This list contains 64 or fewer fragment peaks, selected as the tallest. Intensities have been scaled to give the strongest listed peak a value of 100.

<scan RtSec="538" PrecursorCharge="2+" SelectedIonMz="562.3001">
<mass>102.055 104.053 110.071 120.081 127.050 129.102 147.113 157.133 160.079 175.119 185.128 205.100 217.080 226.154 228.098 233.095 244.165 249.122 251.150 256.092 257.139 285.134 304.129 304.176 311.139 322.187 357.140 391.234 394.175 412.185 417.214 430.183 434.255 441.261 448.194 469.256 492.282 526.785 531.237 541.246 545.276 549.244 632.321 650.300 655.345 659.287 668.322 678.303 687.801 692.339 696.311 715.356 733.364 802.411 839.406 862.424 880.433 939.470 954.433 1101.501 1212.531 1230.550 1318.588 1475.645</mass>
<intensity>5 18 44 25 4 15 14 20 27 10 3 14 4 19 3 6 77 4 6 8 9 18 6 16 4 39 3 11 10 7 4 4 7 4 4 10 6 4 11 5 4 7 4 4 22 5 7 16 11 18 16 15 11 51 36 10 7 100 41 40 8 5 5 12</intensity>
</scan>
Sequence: ALHFYTFPK
Match confidence: 99%
Modified residues: none; Molecular formula: C57H78N12O12; Calculated mass: 1122.5862 Da; Bond coverage: 8 of 8; Order not shown by the fragments: none
Annotation:
m/z 110.07: imm. H
m/z 120.08: imm. F
m/z 129.10: y1-H2O
m/z 147.11: y1
m/z 157.13: a2
m/z 185.13: b2
m/z 226.15: y2-H2O
m/z 244.17: y2
m/z 249.12: internal TF
m/z 251.15: internal LH
m/z 257.14: internal HF-CO
m/z 285.13: internal HF
m/z 304.18: b3-H2O
m/z 311.14: internal FY
m/z 322.19: b3
m/z 391.23: y3
m/z 394.18: internal FYT-H2O
m/z 412.19: internal FYT
m/z 441.26: a4
m/z 448.19: internal HFY
m/z 469.26: b4
m/z 492.28: y4
m/z 526.79: y8^2+
m/z 549.24: internal HFYT
m/z 632.32: b5
m/z 655.35: y5
m/z 715.36: b6-H2O
m/z 733.36: b6
m/z 802.41: y6
m/z 862.42: b7-H2O
m/z 880.43: b7
m/z 939.47: y7

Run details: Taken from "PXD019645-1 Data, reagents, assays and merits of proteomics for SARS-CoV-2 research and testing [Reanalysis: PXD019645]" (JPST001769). The peptides come from proteins digested with trypsin. The peptides were measured on Orbitrap Fusion Lumos.